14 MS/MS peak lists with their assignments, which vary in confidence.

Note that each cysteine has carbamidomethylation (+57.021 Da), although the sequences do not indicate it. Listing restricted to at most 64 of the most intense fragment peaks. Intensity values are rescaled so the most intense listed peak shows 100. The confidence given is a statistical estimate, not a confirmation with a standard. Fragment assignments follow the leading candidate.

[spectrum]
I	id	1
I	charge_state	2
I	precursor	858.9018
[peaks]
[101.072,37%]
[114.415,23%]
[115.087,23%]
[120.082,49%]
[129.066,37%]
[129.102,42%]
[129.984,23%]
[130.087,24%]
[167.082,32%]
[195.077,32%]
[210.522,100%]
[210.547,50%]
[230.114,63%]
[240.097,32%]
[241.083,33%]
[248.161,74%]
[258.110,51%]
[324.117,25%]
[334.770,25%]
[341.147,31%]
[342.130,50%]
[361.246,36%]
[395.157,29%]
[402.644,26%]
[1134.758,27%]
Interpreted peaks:
248.161: y2 +TK
361.246: y3 +L
258.110: b2 +QE
129.102: y1-H2O
130.087: y1-NH3
240.097: b2-H2O
241.083: b2-NH3
341.147: b3-H2O
342.130: b3-NH3
101.072: a1
230.114: a2
120.082: immonium F
Likeliest peptide: QETAADDYSFDLLTK - tentative

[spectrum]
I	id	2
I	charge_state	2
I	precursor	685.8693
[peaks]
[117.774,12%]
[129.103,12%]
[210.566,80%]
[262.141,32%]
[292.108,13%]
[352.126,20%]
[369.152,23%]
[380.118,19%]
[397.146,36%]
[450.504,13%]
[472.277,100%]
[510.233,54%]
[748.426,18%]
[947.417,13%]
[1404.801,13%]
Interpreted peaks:
262.141: y2 +DK
472.277: y4 +PL
748.426: y6 +YL
397.146: b4
510.233: b5 +L
129.103: y1-H2O
380.118: b4-NH3
369.152: a4
Likeliest peptide: (-17.03)-QGNNLLYLPLDK - good
Protein: Protein HflK (hflC2, Q0K969) | Location: 396-407 | Order taken from the database: Q1-N4, Y7-L8, P9-L10, D11-K12

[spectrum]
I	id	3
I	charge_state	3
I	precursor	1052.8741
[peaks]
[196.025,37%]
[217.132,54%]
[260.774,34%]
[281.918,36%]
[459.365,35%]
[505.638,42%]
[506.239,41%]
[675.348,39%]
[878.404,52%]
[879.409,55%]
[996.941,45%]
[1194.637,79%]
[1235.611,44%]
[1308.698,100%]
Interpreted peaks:
1194.637: y12
1308.698: y13 +N
878.404: b8
1235.611: b11 +PFI
879.409: b8 isotope
Likeliest peptide: GRDTGDYLPFIQTDVAVNPGNSGGPLINLR - tentative

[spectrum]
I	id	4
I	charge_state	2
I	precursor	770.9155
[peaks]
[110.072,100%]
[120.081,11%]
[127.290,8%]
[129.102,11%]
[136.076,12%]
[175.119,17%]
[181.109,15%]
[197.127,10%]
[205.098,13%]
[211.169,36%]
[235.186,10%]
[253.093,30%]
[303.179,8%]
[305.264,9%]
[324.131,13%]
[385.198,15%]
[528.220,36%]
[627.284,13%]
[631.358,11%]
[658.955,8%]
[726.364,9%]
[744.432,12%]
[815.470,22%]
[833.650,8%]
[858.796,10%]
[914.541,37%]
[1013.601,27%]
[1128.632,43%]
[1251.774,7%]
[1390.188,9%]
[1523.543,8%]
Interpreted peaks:
175.119: y1 +R
303.179: y2 +Q
631.358: y6
744.432: y7 +L
815.470: y8 +A
914.541: y9 +V
1013.601: y10 +V
1128.632: y11 +D
205.098: b2 +GF
528.220: b5 +AHD
627.284: b6 +V
726.364: b7 +V
253.093: internal-HD
324.131: internal-AHD
110.072: immonium H
120.081: immonium F
Likeliest peptide: GFAHDVVALSAGIQR - firm
Protein: Phosphoenolpyruvate synthase (ppsA, Q0KA33) | Location: 182-196 | Order taken from the database: G1-F2, A3-H4, S10-I13

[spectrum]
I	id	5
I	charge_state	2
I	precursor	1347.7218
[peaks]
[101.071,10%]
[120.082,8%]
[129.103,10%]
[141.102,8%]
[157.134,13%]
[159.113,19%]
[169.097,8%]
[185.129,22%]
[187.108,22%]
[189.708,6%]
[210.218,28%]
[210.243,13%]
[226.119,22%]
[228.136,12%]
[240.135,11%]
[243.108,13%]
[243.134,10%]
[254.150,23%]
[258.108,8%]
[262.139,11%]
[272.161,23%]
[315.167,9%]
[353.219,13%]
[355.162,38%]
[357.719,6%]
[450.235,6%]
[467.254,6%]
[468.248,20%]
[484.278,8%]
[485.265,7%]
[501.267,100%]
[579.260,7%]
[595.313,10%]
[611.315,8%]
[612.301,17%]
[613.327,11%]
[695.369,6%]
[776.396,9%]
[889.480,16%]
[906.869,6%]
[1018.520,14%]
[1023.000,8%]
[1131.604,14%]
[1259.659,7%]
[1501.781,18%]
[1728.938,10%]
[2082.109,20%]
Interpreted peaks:
262.139: y2 +DK
501.267: y5 +PAA
776.396: y7 +FQ
889.480: y8 +L
1018.520: y9 +E
1131.604: y10 +I
1259.659: y11 +Q
1501.781: y13 +EL
2082.109: y18
185.129: b2 +AL
272.161: b3 +S
613.327: b6 +VQN
129.103: y1-H2O
315.167: y3-H2O
611.315: y6-H2O
612.301: y6-NH3
254.150: b3-H2O
353.219: b4-H2O
595.313: b6-H2O
157.134: a2
141.102: internal-PA-CO
159.113: internal-SV-CO
169.097: internal-PA
187.108: internal-SV
226.119: internal-PQ
228.136: internal-VQ
240.135: internal-PAA
243.108: internal-QN
243.134: internal-EL
258.108: internal-QE
355.162: internal-PQE
468.248: internal-PQEL
484.278: internal-QELI
101.071: immonium Q
120.082: immonium F
Likeliest peptide: ALSVQNPQELIELQIELFQPAADK - good
Protein: Phasin (phaP2, Q7WXD2) | Location: 56-79 | Order taken from the database: A1-L2, V4-N6, P7-I11, E12-L13, F18-Q19, P20-A22, D23-K24

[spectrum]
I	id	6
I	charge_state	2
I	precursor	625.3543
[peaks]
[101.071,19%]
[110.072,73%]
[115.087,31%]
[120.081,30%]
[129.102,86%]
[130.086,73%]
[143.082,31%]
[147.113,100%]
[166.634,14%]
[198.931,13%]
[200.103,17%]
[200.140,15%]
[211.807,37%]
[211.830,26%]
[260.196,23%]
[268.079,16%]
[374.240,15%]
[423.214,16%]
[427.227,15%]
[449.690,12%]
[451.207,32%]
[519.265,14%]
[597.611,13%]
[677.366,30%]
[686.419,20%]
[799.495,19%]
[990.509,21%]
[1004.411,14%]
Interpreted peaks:
147.113: y1 +K
260.196: y2 +L
374.240: y3 +N
686.419: y6 +IAQ
799.495: y7 +I
143.082: b2 +AA
200.103: b3 +G
451.207: b5 +NH
677.366: b7 +II
990.509: b10 +AQN
129.102: y1-H2O
130.086: y1-NH3
115.087: a2
427.227: internal-IAQN
101.071: immonium Q
110.072: immonium H
Likeliest peptide: AAGNHIIAQNLK - firm
Protein: Succinate dehydrogenase flavoprotein subunit (sdhA, Q0K8F9) | Location: 418-429 | Order taken from the database: N4-H5, A8-Q9

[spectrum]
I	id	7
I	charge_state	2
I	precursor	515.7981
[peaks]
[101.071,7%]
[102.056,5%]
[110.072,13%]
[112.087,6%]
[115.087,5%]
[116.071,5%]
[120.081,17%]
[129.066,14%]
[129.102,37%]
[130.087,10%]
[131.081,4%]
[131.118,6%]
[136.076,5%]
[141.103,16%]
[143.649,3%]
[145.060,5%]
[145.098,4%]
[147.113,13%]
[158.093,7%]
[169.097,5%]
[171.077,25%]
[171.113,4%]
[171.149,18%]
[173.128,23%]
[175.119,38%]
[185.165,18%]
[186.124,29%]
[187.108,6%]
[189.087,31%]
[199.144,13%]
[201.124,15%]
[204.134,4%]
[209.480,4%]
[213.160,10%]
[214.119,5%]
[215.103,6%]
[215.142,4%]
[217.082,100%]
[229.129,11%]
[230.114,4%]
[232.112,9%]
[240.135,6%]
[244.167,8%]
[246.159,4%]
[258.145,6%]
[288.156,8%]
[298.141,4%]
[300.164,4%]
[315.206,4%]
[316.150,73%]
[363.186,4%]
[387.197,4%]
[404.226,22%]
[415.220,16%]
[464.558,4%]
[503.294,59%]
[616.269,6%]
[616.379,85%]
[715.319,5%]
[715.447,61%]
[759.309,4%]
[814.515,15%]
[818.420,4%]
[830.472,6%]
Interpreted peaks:
175.119: y1 +R
246.159: y2 +A
404.226: y4 +SA
503.294: y5 +V
616.379: y6 +I
715.447: y7 +V
814.515: y8 +V
217.082: b2 +TD
316.150: b3 +V
415.220: b4 +V
158.093: y1-NH3
229.129: y2-NH3
300.164: y3-NH3
387.197: y4-NH3
298.141: b3-H2O
189.087: a2
288.156: a3
169.097: internal-VS-H2O
171.149: internal-VV-CO
185.165: internal-VI-CO
187.108: internal-VS
199.144: internal-VV
213.160: internal-VI
215.103: internal-DV
230.114: internal-SAA
240.135: internal-VSA-H2O
258.145: internal-VSA
112.087: immonium R-NH3
Likeliest peptide: TDVVIVSAAR - firm
Protein: Acetyl-CoA acetyltransferase (phaA, P14611) | Location: 2-11 | Order taken from the database: T1-D2, S7-A8

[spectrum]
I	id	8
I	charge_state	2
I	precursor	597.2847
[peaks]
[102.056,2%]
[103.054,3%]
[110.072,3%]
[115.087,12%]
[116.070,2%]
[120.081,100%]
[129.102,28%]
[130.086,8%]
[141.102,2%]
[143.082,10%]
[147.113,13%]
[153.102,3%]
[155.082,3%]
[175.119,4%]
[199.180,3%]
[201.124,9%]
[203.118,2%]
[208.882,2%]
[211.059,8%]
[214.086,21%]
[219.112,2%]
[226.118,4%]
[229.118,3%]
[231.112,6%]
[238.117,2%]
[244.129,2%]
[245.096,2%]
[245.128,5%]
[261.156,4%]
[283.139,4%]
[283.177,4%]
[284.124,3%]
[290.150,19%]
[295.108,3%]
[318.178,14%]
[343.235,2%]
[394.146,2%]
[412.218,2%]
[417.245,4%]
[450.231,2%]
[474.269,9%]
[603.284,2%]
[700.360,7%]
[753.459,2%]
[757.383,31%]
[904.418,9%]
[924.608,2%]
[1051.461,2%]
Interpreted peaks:
147.113: y1 +K
261.156: y2 +N
318.178: y3 +G
417.245: y4 +V
474.269: y5 +G
700.360: y7 +PE
757.383: y8 +G
904.418: y9 +M(+15.99)
143.082: b2 +AA
290.150: b3 +F
129.102: y1-H2O
130.086: y1-NH3
244.129: y2-NH3
115.087: a2
155.082: internal-GP
219.112: internal-AF
284.124: internal-GPE
295.108: internal-FM(+15.99)
102.056: immonium E
120.081: immonium F
Likeliest peptide: AAFM(+15.99)GPEGVGNK - firm
Protein: ABC-type transporter, periplasmic component: HAAT family (livK1, Q0K8G3) | Location: 245-256 | Order taken from the database: P6-E7

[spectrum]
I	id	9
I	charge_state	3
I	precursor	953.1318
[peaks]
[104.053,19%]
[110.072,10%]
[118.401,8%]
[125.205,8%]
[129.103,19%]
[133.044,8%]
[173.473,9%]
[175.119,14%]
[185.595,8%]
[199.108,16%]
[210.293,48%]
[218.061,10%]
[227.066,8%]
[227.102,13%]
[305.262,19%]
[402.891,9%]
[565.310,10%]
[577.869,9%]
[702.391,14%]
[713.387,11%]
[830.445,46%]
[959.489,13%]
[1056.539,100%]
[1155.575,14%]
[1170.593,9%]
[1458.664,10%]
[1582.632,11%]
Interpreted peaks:
175.119: y1 +R
702.391: y7
830.445: y9 +GA
959.489: y10 +E
1170.593: y12 +NP
1458.664: y15 +GCA
713.387: b7
1056.539: b10 +VED
1155.575: b11 +V
199.108: internal-PE-CO
218.061: internal-GC
227.102: internal-PE
104.053: immonium M
133.044: immonium C(cam)
Likeliest peptide: AKIEAAEVEDVLMGCANPEGATGANIAR - good
Protein: Acetyl-CoA C-acyltransferase (H16_A1528, Q0KBG1) | Location: 42-69 | Order taken from the database: A1-E7, V8-D10, L12-M13, G14-A16, N17-P18, G20-A21, T22-A27

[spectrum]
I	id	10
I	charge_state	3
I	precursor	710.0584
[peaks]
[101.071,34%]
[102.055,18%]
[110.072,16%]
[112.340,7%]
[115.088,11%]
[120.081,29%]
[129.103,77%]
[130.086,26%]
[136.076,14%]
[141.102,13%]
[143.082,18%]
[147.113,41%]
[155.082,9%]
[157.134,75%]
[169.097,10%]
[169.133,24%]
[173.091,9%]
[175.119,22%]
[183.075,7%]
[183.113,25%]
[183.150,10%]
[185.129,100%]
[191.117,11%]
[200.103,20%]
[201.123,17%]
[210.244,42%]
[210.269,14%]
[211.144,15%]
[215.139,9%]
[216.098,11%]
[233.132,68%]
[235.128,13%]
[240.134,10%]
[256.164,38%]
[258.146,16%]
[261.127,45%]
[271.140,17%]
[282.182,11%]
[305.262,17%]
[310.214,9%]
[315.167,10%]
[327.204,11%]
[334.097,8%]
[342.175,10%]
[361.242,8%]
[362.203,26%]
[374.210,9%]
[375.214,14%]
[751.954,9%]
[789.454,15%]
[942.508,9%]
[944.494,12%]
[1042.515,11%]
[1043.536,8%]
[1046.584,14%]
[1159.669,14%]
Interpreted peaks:
147.113: y1 +K
362.203: y3 +SQ
789.454: y7
1046.584: y10 +SGL
1159.669: y11 +L
185.129: b2 +LA
256.164: b3 +A
327.204: b4 +A
129.103: y1-H2O
130.086: y1-NH3
258.146: y2-NH3
173.091: y3-NH3 2+
157.134: a2
271.140: internal-AAQ
315.167: internal-GEK
342.175: internal-AAAQ
101.071: immonium Q
102.055: immonium E
Likeliest peptide: LAAAQAEGEKLSGLSVQISQK - good
Protein: Large ribosomal subunit protein bL9 (rplI, Q0K9E8) | Location: 62-82 | Order taken from the database: L1-A2, Q5-K10, S12-L14, S15-I18, S19-Q20

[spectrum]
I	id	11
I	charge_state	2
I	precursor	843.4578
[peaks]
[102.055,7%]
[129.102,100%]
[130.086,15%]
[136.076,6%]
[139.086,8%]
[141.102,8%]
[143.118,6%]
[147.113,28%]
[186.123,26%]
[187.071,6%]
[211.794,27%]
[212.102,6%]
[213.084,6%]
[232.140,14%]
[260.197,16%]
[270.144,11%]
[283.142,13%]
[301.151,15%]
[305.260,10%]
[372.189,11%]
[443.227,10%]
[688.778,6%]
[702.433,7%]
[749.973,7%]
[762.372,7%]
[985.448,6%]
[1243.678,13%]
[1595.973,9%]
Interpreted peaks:
147.113: y1 +K
260.197: y2 +L
702.433: y6
1243.678: y11
186.123: b2 +GK
301.151: b3 +D
372.189: b4 +A
443.227: b5 +A
129.102: y1-H2O
130.086: y1-NH3
283.142: b3-H2O
102.055: immonium E
Likeliest peptide: GKDAAGLNQELSELLK - good
Protein: Large ribosomal subunit protein uL29 (rpmC, Q0K627) | Location: 8-23 | Order taken from the database: G1-K2, G6-E10, L11-L14

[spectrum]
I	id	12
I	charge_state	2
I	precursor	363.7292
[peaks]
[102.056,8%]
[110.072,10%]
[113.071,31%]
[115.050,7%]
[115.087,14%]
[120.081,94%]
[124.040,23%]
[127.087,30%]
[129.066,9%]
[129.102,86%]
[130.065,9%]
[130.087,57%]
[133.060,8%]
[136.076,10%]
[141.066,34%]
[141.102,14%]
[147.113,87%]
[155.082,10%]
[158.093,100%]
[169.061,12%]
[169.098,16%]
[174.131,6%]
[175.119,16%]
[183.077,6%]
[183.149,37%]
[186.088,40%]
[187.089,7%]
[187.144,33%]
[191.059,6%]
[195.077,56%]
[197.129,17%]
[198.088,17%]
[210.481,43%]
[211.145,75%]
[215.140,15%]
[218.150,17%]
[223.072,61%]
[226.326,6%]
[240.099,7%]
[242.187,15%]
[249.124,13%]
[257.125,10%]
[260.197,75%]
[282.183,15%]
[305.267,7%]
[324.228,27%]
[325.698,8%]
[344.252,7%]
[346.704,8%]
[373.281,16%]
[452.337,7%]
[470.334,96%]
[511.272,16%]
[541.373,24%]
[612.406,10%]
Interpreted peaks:
147.113: y1 +K
260.197: y2 +L
373.281: y3 +L
470.334: y4 +P
541.373: y5 +A
612.406: y6 +A
186.088: b2 +NA
257.125: b3 +A
129.102: y1-H2O
130.087: y1-NH3
242.187: y2-H2O
169.061: b2-NH3
240.099: b3-NH3
158.093: a2
282.183: internal-APL
324.228: internal-PLL
187.089: b2 isotope
Likeliest peptide: NAAPLLK - firm
Protein: Glutathione S-transferase (sspA, Q0K6A8) | Location: 173-179 | Order taken from the database: none

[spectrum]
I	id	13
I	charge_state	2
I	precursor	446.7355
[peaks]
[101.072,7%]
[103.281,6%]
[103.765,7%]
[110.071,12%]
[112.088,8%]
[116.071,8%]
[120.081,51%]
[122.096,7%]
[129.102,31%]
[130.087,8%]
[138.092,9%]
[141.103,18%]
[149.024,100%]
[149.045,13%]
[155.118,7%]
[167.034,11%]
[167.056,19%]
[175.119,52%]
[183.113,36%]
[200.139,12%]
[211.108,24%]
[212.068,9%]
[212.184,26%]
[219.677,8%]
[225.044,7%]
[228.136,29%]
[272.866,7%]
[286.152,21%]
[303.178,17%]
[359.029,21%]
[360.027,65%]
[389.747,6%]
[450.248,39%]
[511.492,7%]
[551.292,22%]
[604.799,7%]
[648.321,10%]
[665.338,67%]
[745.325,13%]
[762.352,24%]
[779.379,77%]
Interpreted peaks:
175.119: y1 +R
303.178: y2 +Q
450.248: y3 +F
551.292: y4 +T
665.338: y5 +N
779.379: y6 +N
228.136: b2 +IN
286.152: y2-NH3
762.352: y6-NH3
211.108: b2-NH3
200.139: a2
101.072: immonium Q
112.088: immonium R-NH3
120.081: immonium F
Likeliest peptide: INNTFQR - firm
Protein: Isocitrate lyase (iclB, Q0K9J7) | Location: 121-127 | Order taken from the database: none

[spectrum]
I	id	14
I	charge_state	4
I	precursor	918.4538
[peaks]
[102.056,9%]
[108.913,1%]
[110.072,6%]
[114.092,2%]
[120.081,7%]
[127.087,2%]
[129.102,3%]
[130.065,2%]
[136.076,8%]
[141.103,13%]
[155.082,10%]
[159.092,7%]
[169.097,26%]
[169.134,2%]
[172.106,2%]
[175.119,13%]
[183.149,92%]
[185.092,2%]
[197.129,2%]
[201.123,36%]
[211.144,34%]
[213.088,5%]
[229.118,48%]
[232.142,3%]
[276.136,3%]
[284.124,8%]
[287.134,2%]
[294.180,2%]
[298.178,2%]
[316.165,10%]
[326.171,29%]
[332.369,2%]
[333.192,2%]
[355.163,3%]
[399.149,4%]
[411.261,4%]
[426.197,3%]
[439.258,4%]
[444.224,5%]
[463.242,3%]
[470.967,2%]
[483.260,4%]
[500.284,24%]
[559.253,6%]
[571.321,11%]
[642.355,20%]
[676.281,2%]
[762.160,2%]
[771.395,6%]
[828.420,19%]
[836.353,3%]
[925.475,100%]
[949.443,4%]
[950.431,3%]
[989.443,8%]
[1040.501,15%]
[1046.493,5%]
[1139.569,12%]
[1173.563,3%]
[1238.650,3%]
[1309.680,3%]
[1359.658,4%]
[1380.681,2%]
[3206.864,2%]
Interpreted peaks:
175.119: y1 +R
500.284: y4 +PVE
571.321: y5 +A
642.355: y6 +A
771.395: y7 +E
828.420: y8 +G
925.475: y9 +P
463.242: y9 2+
1040.501: y10 +D
1139.569: y11 +V
1238.650: y12 +V
1309.680: y13 +A
229.118: b2 +VE
326.171: b3 +P
439.258: b4 +I
287.134: y2-NH3
483.260: y4-NH3
201.123: a2
298.178: a3
411.261: a4
127.087: internal-PG-CO
141.103: internal-PA-CO
155.082: internal-PG
169.097: internal-PA
169.134: internal-PV-CO
183.149: internal-PI-CO
185.092: internal-DP-CO
197.129: internal-PV
211.144: internal-PI
213.088: internal-DP
276.136: internal-FQ
284.124: internal-PGE
316.165: internal-PAF
355.163: internal-PGEA
399.149: internal-DPGE
426.197: internal-PGEAA
444.224: internal-PAFQ
559.253: internal-PAFQD
102.056: immonium E
110.072: immonium H
120.081: immonium F
136.076: immonium Y
159.092: immonium W
Likeliest peptide: VEPIPAFQDNYIWAIHDGHSAAVVDPGEAAPVER - good
Order taken from the database: V1-E2, P5-A21, P31-E33

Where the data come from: Organism of origin: Cupriavidus necator H16. Enzyme: trypsin. Spectra were acquired on Q Exactive HF. Processing: isotope clusters collapsed and converted to charge 1; other peaks left as measured.